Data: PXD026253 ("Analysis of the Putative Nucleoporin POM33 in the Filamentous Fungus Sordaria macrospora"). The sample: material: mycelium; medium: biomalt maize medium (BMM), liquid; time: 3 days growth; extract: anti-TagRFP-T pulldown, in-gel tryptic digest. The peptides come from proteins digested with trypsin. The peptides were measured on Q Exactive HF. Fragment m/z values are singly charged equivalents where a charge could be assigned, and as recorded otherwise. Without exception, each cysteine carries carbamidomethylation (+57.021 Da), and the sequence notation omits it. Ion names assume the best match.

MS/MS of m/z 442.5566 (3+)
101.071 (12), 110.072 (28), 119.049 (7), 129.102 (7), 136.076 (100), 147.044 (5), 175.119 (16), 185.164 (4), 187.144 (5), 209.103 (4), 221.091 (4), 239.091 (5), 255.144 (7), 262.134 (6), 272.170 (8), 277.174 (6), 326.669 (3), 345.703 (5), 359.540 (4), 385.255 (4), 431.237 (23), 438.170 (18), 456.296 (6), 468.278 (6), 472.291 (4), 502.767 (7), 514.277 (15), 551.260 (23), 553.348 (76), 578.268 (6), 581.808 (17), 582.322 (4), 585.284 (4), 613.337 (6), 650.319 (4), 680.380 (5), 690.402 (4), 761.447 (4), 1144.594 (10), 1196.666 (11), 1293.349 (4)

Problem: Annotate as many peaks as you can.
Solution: 110.072 = imm(H), 136.076 = imm(Y), 175.119 = y1, 209.103 = int AH, 221.091 = b2, 255.144 = y2-NH3, 272.170 = y2, 277.174 = y5++, 345.703 = y6++, 385.255 = y3, 456.296 = y4, 502.767 = y9++, 553.348 = y5, 581.808 = y11++, 690.402 = y6, 761.447 = y7, 1144.594 = y11-H2O

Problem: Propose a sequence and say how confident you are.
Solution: YGTNEAHPALPR - very high

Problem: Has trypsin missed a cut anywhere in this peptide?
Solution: None.

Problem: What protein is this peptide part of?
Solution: STAS domain-containing protein (SMACR_07264, A0A8S8ZU37), residues 705 to 716.